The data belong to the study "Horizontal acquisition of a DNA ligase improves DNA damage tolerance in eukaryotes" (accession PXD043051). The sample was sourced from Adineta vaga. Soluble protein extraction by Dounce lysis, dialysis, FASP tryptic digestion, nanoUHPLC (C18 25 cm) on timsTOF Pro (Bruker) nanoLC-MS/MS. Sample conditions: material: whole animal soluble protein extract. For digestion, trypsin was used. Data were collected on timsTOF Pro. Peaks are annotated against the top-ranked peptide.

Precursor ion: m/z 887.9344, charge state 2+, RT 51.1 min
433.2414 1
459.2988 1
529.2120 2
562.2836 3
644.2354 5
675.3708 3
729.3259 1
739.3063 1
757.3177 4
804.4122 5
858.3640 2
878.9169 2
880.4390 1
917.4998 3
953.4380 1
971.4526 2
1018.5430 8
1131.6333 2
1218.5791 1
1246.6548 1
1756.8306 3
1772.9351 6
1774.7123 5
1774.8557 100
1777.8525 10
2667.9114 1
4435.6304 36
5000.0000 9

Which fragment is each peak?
{"433.24": "y4", "562.28": "y5", "675.37": "y6", "804.41": "y7", "917.50": "y8", "1018.54": "y9", "1131.63": "y10", "1246.65": "y11", "529.21": "b4", "644.24": "b5", "757.32": "b6", "858.36": "b7", "971.45": "b8", "739.31": "b6-H2O", "953.44": "b8-H2O", "729.33": "a6", "1774.86": "precursor"}

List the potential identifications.
[Gln->pyro-Glu]-QKC[Carbamidomethyl]EDITIELEASQK
How sure: high, 99%

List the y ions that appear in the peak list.
y4, y5, y6, y7, y8, y9, y10 and y11.

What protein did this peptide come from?
Myosin heavy chain (EDS130_LOCUS23763, A0A814UHK3, Adineta ricciae), residues 1493 to 1507; number of other genes with the same peptide: 8.

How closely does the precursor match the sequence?
theoretical_mz=887.9300; error=+4.9 ppm.